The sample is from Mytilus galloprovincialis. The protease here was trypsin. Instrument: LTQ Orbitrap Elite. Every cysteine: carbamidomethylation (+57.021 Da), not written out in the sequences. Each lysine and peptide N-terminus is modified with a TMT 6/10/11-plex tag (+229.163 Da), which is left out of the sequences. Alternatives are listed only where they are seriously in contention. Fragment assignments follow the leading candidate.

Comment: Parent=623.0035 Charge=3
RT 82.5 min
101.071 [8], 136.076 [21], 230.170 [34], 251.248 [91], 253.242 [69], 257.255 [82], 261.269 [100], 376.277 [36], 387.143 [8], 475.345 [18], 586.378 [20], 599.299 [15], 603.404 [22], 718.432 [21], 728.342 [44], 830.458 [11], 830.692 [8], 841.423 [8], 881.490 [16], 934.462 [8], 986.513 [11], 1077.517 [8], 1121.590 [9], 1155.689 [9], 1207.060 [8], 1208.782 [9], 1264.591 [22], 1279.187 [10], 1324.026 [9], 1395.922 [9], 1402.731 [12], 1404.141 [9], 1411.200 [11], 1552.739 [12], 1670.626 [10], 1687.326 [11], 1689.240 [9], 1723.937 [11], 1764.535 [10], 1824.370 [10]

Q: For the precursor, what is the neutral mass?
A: 1865.989 Da, i.e. (m/z − 1.00728) × 3.

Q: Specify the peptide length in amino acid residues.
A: A total of 11 residues.

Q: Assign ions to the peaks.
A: 101.071 imm(Q); 136.076 imm(Y); 230.170 intact tag; 376.277 y1; 475.345 y2; 586.378 y3-NH3; 599.299 b3-NH3; 603.404 y3; 718.432 y4; 728.342 b4-NH3; 841.423 b5-NH3; 881.490 y5; 986.513 b6

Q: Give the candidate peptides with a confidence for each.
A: DRDELQYDQVK
Est. probability: 0.99